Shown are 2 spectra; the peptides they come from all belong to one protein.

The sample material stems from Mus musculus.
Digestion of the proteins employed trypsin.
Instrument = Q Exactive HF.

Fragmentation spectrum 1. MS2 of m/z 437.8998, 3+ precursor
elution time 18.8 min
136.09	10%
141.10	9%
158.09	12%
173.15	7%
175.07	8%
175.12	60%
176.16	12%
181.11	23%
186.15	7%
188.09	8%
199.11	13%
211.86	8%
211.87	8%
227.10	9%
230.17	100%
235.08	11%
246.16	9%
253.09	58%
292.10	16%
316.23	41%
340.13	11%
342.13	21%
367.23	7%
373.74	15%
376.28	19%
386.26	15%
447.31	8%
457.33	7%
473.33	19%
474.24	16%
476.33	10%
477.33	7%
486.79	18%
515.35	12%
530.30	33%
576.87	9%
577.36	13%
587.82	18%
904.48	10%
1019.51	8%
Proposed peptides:
1. HDSPEDVK(+229.16)R	99%
Interpreted peaks: 158.09 -> y(1)-NH3, 175.12 -> y(1), 199.11 -> int(PE-CO), 227.10 -> int(PE), 230.17 -> intact tag, 235.08 -> b(2)-H2O, 253.09 -> b(2), 316.23 -> y(3)^2+, 340.13 -> b(3), 342.13 -> int(PED), 373.74 -> y(4)^2+, 457.33 -> int(VK(+229.16)), 486.79 -> y(6)^2+, 515.35 -> y(2)-NH3, 530.30 -> y(7)^2+, 587.82 -> y(8)^2+

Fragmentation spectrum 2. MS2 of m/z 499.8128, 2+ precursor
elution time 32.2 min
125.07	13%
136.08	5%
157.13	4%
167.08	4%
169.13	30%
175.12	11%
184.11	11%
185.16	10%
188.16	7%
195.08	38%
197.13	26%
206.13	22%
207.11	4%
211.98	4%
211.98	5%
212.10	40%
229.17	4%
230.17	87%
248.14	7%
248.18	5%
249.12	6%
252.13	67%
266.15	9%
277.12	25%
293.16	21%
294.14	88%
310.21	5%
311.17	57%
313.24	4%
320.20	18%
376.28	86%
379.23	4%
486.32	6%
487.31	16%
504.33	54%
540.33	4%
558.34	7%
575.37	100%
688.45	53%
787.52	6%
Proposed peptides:
1. NPVIAQK(+229.16)	99%
Interpreted peaks: 169.13 -> int(PV-CO), 184.11 -> a(2), 195.08 -> b(2)-NH3, 197.13 -> int(PV), 212.10 -> b(2), 230.17 -> intact tag, 293.16 -> b(3)-H2O, 294.14 -> b(3)-NH3, 310.21 -> int(PVI), 311.17 -> b(3), 376.28 -> y(1), 486.32 -> y(2)-H2O, 487.31 -> y(2)-NH3, 504.33 -> y(2), 558.34 -> y(3)-NH3, 575.37 -> y(3), 688.45 -> y(4), 787.52 -> y(5)

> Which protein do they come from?
Stress-induced-phosphoprotein 1 (Stip1, Q60864).

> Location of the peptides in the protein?
HDSPEDVKR (479-487), NPVIAQK (524-530).

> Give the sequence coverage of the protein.
16 of 543 residues (3%).